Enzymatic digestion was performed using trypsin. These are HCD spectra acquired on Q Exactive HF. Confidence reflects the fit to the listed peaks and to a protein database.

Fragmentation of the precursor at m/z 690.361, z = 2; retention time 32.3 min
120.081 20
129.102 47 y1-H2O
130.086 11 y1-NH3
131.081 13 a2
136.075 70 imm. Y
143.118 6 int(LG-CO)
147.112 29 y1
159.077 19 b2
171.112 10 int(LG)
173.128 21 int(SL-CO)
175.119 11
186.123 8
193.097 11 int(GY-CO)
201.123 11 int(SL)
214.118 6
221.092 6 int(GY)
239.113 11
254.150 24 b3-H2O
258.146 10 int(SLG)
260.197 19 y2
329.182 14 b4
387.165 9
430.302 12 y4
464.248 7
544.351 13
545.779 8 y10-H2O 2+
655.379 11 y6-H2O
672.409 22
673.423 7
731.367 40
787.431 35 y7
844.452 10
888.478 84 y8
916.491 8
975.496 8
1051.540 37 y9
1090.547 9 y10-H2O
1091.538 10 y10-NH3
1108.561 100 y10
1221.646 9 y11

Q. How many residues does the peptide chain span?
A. 13 residues.

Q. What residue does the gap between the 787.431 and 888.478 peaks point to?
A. The gap amounts to 101.047; the matching residue is threonine (T) at residue mass 101.048.

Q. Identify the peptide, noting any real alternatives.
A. ASLGYTNNEGIIK
P(correct): 0.98

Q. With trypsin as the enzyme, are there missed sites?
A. None were missed.